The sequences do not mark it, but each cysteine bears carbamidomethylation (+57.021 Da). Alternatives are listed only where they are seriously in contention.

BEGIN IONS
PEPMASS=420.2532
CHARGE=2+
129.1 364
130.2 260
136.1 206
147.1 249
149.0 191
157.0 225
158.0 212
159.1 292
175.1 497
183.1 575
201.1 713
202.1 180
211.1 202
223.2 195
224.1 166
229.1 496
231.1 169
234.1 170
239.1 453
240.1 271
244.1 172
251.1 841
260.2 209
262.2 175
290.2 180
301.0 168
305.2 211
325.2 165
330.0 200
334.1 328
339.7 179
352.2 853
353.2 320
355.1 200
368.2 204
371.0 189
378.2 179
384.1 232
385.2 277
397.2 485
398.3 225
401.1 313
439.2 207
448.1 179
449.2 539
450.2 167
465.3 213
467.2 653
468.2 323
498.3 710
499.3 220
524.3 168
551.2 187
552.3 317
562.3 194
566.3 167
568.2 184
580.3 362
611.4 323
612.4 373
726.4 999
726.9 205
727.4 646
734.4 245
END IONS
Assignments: y1-H2O = 129.1 | y1 = 147.1 | a2 = 201.1 | b2-H2O = 211.1 | b2 = 229.1 | y2 = 260.2 | y3 = 397.2 | y4 = 498.3 | y4 isotope = 499.3 | b5-H2O = 562.3 | b5 = 580.3 | y5 = 611.4 | y6 = 726.4
Match: LDLTHLK, near certain
Precursor mass error: +0.7 ppm | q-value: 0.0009 | Protein's organism: Trichodesmium erythraeum

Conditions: The sample derives from Trichodesmium erythraeum IMS101. Conditions of this sample: strain: IMS101. Digestion of the proteins employed trypsin. Source instrument: Orbitrap Fusion. The fragment scans are low resolution (about ±0.5 m/z).